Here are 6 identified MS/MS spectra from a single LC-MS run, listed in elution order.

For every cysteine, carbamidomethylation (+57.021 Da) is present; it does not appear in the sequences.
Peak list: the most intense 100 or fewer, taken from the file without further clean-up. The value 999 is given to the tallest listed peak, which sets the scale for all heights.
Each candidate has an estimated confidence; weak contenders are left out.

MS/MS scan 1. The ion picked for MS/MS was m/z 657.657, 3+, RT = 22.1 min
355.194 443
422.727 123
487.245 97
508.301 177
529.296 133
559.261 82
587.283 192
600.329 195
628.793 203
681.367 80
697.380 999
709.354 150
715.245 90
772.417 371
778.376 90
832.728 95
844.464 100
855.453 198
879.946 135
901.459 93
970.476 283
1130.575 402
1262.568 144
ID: RLTHNSYEDGTPAWAPR (90%)
Modified residues: none
Bonds covered: 7 of 16
Peak annotations:
y6 697.38
b6++ 355.19
y9 970.48
b11-H2O++ 628.79
y8 855.45
y5 600.33
b4 508.30
y11 1262.57
y4 529.30

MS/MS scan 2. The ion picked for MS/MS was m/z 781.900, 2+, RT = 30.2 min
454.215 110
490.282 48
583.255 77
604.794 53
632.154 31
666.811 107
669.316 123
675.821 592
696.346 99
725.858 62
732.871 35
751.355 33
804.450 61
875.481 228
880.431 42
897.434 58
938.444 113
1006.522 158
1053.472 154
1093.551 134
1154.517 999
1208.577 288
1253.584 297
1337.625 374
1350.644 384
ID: VLPVTDNQLEFCK (99%)
Modified residues: only the fixed ones
Bonds covered: 8 of 12
Peak annotations:
y9 1154.52
y11++ 675.82
y11 1350.64
y10 1253.58
y8 1053.47
y7 938.44
y3 454.22
y11-H2O++ 666.81
y5 696.35
y4 583.26

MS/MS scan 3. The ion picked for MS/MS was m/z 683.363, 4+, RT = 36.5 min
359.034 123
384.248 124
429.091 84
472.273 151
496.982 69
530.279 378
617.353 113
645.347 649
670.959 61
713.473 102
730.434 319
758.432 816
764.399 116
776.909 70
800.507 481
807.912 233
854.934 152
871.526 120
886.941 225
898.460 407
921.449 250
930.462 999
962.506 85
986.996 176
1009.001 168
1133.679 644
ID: RVQFNIISGTSM[Oxidation]SCPHVSGLAALLR (90%)
Modified residues: oxidation on M12
Bonds covered: 9 of 24
Peak annotations:
y18++ 930.46
b6 758.43
b5 645.35
y11 1133.68
y8 800.51
y18-CH4SO++ 898.46
a6 730.43
y18-H2O++ 921.45
y15++ 807.91
y17++ 886.94
y19++ 987.00
b7 871.53
y14++ 764.40
a5 617.35
y7 713.47

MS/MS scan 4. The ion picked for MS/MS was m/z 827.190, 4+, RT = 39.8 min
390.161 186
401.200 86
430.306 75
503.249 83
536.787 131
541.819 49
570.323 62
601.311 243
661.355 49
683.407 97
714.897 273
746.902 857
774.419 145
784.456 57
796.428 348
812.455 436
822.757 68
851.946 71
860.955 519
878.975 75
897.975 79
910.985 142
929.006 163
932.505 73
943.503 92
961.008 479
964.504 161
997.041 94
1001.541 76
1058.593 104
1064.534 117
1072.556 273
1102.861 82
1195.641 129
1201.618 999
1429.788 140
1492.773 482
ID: VNDKLLEPYEIATVEVPEAHM[Oxidation]GPVVELLGK (90%)
Modified residues: oxidation on M21
Bonds covered: 12 of 29
Peak annotations:
b10 1201.62
y14++ 746.90
y16++ 860.96
y14 1492.77
y18++ 961.01
b7 812.46
y15++ 796.43
b9 1072.56
y14-CH4SO++ 714.90
b10++ 601.31
y18-CH4SO++ 929.01
b9++ 536.79
y11 1195.64
y10 1058.59
b6 683.41
int. ATVE 401.20
int. LEPY 503.25
y4 430.31
y16-H2O++ 851.95
b5 570.32
a7 784.46

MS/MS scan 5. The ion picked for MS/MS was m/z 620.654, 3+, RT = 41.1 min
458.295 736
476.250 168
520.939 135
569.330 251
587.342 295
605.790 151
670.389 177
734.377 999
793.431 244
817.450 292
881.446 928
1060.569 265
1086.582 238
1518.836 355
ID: AKEFFLGWFM[Oxidation]EPLTK (90%)
Modified residues: oxidation on M10
Bonds covered: 6 of 14
Peak annotations:
y6 734.38
y7 881.45
y4 458.30
y5 587.34
y7-CH4SO 817.45
y5-H2O 569.33
b7 793.43
b4 476.25

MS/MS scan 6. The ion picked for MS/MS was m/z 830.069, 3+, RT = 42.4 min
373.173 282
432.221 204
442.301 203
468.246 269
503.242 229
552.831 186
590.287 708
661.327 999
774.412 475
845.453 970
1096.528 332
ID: DLGSLVAFEDGTSTSYALASAQER (90%)
Modified residues: none
Bonds covered: 6 of 23
Peak annotations:
y6 661.33
y8 845.45
y5 590.29
y7 774.41
b4 373.17
b5-H2O 468.25
y3 432.22

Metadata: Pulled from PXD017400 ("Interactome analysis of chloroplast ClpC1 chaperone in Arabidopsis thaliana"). The sample was sourced from Arabidopsis thaliana. Recorded for this sample: material: rosette leaf, StrepTactin affinity eluate. The protein sample was treated with trypsin for digestion. MS instrument: Q Exactive.